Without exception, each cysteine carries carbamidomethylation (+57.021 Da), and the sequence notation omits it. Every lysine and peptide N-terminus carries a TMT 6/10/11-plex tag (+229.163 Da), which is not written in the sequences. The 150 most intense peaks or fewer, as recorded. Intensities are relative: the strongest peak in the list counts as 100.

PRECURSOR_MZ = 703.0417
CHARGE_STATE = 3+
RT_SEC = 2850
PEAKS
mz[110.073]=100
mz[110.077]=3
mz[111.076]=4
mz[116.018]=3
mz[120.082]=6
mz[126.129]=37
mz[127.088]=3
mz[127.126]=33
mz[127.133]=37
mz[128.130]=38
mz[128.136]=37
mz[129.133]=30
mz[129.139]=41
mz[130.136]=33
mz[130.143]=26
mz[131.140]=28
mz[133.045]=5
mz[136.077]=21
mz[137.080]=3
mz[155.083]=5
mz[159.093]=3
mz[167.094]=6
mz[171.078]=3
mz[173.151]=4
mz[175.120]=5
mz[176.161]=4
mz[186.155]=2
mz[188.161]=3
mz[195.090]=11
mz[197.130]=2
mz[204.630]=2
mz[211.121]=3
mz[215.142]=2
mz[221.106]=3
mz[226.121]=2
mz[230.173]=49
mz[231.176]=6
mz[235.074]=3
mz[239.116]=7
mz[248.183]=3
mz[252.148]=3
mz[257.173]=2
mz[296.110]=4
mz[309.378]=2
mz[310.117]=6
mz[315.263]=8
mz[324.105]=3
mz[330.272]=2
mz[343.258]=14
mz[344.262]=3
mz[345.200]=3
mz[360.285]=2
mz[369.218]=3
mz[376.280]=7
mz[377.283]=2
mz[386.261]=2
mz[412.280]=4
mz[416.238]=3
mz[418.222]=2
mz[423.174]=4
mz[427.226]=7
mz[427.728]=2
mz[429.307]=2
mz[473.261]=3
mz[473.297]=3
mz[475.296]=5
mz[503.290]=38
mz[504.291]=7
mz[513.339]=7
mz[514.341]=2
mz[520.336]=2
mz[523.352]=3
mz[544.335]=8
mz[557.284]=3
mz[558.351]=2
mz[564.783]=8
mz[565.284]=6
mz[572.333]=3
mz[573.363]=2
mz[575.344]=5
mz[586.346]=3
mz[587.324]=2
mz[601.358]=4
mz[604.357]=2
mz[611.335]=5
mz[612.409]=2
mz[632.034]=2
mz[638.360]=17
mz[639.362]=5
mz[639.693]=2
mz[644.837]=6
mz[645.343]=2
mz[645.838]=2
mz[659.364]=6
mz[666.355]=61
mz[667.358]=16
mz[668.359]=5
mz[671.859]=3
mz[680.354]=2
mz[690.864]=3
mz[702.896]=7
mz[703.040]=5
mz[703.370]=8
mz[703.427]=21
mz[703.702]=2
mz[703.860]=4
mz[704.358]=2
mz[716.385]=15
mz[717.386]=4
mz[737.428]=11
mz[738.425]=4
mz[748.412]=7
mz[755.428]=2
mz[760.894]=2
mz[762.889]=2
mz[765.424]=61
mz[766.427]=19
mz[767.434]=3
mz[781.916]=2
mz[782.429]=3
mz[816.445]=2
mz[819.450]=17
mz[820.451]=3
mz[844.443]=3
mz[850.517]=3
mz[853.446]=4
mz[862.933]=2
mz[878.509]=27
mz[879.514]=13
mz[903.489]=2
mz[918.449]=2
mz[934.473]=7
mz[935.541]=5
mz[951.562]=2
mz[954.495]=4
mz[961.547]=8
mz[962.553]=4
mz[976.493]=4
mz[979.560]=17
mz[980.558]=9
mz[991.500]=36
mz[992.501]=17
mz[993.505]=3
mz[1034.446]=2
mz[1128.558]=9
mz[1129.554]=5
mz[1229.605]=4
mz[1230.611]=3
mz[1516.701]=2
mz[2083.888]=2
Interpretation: ICYVITHGDAKDQE
Estimated probability: 99%
Chemical formula: C86[13C]8H149N21[15N]2O29S
Monoisotopic mass: 2106.0821 Da
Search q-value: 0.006
Measured neutral mass: 2106.103 Da
Order taken from the database: K11-E14
Peak annotations: y(4)+ at 748.412 | y(5)+ +A at 819.450 | y(6)+ +D at 934.473 | y(7)+ +G at 991.500 | y(8)+ +H at 1128.558 | y(8)++ at 564.783 | y(9)+ +T at 1229.605 | b(1)+ +I at 343.258 | b(2)+ +C at 503.290 | b(3)+ +Y at 666.355 | b(4)+ +V at 765.424 | b(5)+ +I at 878.509 | b(6)+ +T at 979.560 | b(8)++ +HG at 587.324 | b(9)++ +D at 644.837 | b(10)++ +A at 680.354 | b(6)-H2O+ at 961.547 | a(1)+ at 315.263 | a(2)+ at 475.296 | a(3)+ at 638.360 | a(4)+ at 737.428 | a(5)+ at 850.517 | a(6)+ at 951.562 | precursor+++ at 703.040 | HG-CO internal at 167.094 | HG internal at 195.090 | IT-H2O internal at 197.130 | TH-CO internal at 211.121 | IT internal at 215.142 | TH-H2O internal at 221.106 | TH internal at 239.116 | CY-CO internal at 296.110 | HGD internal at 310.117 | CY internal at 324.105 | CYV internal at 423.174 | AK internal at 429.307 | KD internal at 473.297 | DAK internal at 544.335 | KDQ internal at 601.358 | DAKD internal at 659.364 | imm. H at 110.073 | imm. C(cam) at 133.045 | imm. Y at 136.077 | tag ion at 230.173 | reporter ion at 126.129 | reporter ion at 127.126 | reporter ion at 127.133 | reporter ion at 128.130 | reporter ion at 128.136 | reporter ion at 129.133 | reporter ion at 129.139 | reporter ion at 130.136 | reporter ion at 130.143 | reporter ion at 131.140 | imm. H isotope at 111.076 | imm. Y isotope at 137.080 | tag ion isotope at 231.176 | b(1)+ isotope at 344.262 | b(2)+ isotope at 504.291 | y(8)++ isotope at 565.284 | a(3)+ isotope at 639.362 | b(9)++ isotope at 645.343 | b(3)+ isotope at 667.358 | b(3)+ 2nd isotope at 668.359 | precursor+++ isotope at 703.370 | precursor+++ 2nd isotope at 703.702 | a(4)+ isotope at 738.425 | b(4)+ isotope at 766.427 | b(4)+ 2nd isotope at 767.434 | y(5)+ isotope at 820.451 | b(5)+ isotope at 879.514 | b(6)-H2O+ isotope at 962.553 | b(6)+ isotope at 980.558 | y(7)+ isotope at 992.501 | y(7)+ 2nd isotope at 993.505 | y(8)+ isotope at 1129.554 | y(9)+ isotope at 1230.611

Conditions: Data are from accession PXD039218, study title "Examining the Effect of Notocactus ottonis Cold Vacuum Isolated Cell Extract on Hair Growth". Conditions of this sample: organism: Mus musculus; material: skin; treatment: vehicle (propylene glycol, ethanol, water); time: 1 week; fraction: 4. The enzyme used for digestion was trypsin. MS/MS on Q Exactive, fragmentation by HCD.